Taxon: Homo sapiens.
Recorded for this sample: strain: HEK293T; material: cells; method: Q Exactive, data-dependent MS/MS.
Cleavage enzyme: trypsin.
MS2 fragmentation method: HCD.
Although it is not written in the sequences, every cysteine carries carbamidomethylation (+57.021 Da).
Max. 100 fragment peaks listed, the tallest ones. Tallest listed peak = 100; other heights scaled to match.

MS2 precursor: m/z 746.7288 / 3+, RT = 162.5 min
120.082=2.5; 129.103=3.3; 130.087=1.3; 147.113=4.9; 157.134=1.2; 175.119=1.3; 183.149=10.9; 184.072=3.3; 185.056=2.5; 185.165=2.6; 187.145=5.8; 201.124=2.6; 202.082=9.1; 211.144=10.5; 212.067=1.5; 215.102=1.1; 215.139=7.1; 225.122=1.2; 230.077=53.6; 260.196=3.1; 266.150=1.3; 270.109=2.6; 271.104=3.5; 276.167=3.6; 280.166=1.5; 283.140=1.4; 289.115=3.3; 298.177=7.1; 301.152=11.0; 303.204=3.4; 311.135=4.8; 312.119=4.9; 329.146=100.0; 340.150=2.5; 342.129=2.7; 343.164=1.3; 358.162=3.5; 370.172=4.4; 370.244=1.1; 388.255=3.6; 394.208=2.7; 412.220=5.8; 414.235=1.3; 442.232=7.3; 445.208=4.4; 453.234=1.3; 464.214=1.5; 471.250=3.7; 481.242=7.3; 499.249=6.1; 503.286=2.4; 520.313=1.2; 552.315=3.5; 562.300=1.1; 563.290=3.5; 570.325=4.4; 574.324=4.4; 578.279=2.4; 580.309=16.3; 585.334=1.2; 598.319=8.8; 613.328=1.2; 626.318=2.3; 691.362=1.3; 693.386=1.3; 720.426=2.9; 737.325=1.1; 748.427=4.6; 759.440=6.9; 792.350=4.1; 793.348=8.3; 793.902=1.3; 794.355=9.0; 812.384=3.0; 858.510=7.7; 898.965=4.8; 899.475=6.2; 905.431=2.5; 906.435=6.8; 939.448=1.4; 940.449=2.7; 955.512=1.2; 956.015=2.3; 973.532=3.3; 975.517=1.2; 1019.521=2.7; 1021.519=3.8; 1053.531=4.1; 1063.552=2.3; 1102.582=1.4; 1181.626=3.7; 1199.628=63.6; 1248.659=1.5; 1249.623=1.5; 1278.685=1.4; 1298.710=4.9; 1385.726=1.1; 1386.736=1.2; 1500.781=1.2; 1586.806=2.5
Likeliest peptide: NDVLPLSNSVPEDVGKADQLK
Estimated confidence: 0.99
Elemental formula: C96H160N26O35
Theoretical neutral mass: 2237.1539 Da
Share of listed intensity explained: 69%
Stretches of unproven order: N1-D2, P5-L6, S7-N8, G15-K16
Ion assignments: y1 147.11 | y2 260.20 | y3 388.26 | y4 503.29 | y5 574.32 | y7 759.44 | y8 858.51 | y9 973.53 | y10 1102.58 | y11 1199.63 | y12 1298.71 | y13 1385.73 | y15 1586.81 | y15++ 793.90 | y17++ 898.97 | y18++ 955.51 | b2 230.08 | b3 329.15 | b4 442.23 | y1-H2O 129.10 | y1-NH3 130.09 | y3-H2O 370.24 | y11-H2O 1181.63 | b2-H2O 212.07 | b3-H2O 311.14 | b3-NH3 312.12 | b10-H2O 1021.52 | a2 202.08 | a3 301.15 | a4 414.24 | int(LP-CO) 183.15 | int(LS) 201.12 | int(LP) 211.14 | int(DV) 215.10 | int(SNS-H2O) 271.10 | int(PLS-H2O) 280.17 | int(SNS) 289.12 | int(PLS) 298.18 | int(PED) 342.13 | int(PLSN) 412.22 | int(PLSNS) 499.25 | int(PLSNSV) 598.32 | int(PEDVGK) 626.32 | y18++ M+1 956.02 | y13 M+1 1386.74